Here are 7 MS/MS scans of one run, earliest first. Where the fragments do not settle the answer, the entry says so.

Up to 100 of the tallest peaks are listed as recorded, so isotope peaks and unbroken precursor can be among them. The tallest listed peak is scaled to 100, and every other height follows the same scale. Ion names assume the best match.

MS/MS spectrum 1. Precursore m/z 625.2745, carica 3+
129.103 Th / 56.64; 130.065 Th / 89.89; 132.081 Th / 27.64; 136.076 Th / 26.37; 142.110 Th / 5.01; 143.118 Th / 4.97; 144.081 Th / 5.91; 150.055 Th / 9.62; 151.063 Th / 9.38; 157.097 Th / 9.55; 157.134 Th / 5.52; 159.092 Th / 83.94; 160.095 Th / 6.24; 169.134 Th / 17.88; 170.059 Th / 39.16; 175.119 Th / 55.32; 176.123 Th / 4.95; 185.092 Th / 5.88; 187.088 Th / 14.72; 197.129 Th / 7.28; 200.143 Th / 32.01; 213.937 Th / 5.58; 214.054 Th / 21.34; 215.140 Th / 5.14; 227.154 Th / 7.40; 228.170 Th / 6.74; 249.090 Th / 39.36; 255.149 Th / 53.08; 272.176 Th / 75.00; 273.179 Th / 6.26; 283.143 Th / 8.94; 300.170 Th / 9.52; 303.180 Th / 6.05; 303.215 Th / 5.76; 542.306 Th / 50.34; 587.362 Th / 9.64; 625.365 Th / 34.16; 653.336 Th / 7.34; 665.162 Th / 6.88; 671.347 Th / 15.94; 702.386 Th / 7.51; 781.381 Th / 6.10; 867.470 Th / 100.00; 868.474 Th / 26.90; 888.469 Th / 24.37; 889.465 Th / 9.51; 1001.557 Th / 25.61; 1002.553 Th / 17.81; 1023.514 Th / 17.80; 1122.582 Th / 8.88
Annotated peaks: -
Peptide matches: unassigned
Measured neutral mass: 1872.802 Da

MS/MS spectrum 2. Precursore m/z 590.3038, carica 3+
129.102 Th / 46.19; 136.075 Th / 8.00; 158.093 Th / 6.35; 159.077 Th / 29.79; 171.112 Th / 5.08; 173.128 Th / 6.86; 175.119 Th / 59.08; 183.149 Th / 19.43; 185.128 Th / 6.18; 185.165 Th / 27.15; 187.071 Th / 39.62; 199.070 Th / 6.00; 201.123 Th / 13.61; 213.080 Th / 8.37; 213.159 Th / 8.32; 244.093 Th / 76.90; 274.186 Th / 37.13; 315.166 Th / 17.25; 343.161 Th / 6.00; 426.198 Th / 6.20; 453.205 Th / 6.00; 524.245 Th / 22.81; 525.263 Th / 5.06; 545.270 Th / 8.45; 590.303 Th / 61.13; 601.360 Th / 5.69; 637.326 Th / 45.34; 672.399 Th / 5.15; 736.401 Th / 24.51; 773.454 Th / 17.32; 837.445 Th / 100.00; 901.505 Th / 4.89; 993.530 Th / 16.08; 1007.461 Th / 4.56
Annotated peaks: -
Peptide matches: unidentified
Measured neutral mass: 1767.890 Da

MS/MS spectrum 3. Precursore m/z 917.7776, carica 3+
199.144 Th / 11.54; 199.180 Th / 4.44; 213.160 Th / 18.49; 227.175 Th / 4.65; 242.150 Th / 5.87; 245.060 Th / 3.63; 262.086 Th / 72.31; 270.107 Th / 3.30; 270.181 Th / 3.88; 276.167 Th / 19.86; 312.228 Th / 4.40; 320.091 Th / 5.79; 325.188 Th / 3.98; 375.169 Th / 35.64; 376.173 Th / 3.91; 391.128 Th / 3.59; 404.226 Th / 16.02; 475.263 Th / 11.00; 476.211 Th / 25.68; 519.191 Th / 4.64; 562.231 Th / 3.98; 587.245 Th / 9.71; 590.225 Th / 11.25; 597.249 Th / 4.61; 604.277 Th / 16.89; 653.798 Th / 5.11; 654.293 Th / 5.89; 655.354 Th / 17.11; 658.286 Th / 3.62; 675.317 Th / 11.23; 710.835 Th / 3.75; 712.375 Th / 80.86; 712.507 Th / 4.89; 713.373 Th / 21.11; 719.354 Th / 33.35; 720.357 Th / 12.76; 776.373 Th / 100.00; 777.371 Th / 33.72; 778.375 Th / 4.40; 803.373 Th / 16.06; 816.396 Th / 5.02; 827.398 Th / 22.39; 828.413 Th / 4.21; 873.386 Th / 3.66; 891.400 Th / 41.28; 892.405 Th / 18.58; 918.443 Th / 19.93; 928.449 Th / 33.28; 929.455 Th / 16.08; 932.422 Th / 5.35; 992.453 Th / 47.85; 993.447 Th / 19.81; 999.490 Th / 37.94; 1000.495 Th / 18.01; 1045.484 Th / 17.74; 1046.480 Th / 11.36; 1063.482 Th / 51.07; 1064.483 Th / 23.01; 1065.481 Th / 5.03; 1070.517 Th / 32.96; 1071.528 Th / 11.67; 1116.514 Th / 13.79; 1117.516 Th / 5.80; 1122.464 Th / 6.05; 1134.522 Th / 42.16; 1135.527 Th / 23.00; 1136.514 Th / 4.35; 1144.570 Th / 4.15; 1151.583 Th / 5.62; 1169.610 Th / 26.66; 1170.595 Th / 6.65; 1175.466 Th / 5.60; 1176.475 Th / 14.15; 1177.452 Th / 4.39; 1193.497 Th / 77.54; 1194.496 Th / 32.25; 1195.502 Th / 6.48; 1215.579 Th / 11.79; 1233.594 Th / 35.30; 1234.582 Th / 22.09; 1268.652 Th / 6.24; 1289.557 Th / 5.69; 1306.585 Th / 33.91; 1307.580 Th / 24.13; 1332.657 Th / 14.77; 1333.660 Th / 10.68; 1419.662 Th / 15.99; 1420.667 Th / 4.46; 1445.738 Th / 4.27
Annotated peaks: -
Peptide matches: unknown
Measured neutral mass: 2750.311 Da

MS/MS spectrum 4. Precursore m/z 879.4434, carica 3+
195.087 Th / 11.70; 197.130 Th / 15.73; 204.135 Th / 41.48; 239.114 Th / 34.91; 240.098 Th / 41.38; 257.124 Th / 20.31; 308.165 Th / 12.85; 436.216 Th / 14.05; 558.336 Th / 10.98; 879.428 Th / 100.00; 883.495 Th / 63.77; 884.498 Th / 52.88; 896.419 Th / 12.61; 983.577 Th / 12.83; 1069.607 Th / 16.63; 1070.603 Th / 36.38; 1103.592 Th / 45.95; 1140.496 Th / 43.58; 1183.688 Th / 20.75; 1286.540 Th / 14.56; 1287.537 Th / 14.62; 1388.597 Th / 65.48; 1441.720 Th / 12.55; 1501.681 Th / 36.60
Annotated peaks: -
Peptide matches: no reliable match
Measured neutral mass: 2635.308 Da

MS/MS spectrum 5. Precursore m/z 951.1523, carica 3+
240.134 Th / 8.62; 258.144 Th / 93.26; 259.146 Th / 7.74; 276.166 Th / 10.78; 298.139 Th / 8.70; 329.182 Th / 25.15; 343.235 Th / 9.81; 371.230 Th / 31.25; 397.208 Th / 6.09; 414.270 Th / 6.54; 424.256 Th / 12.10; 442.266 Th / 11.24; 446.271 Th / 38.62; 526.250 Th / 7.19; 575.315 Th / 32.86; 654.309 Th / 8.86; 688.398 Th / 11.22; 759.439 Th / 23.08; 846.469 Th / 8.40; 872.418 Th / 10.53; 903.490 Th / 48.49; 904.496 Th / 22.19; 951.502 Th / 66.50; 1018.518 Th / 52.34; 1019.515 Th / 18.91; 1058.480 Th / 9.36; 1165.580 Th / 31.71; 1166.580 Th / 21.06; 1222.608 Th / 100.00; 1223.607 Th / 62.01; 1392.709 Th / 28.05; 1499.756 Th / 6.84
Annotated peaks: -
Peptide matches: no confident match
Measured neutral mass: 2850.435 Da

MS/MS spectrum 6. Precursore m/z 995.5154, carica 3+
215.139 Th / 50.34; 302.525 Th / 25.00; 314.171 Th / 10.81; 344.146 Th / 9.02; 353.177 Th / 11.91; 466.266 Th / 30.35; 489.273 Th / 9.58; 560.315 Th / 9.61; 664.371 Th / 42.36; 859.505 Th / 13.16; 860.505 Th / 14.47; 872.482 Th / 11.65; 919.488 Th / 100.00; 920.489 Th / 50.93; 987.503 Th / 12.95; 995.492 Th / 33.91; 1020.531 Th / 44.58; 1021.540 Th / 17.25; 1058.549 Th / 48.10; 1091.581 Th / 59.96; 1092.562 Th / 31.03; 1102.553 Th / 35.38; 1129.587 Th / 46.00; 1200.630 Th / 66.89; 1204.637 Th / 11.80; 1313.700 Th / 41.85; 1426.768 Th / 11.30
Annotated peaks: -
Peptide matches: unassigned
Measured neutral mass: 2983.524 Da

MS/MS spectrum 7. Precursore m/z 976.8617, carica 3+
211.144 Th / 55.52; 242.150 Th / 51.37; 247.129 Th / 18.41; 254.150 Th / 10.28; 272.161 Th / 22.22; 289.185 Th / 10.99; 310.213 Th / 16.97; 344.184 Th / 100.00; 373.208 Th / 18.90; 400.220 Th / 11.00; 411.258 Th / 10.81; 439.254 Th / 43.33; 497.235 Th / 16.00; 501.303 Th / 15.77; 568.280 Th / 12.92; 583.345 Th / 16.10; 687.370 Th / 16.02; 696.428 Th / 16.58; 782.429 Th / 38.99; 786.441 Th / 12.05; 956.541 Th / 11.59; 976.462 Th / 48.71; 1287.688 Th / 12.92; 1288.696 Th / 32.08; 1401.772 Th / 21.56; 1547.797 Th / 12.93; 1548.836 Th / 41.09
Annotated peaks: -
Peptide matches: unidentified
Measured neutral mass: 2927.563 Da

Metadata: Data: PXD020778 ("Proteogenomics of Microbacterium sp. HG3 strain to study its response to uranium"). The biological source of the sample is Microbacterium sp. The sample: strain: HG3. The protease here was trypsin. Recorded on Q Exactive HF.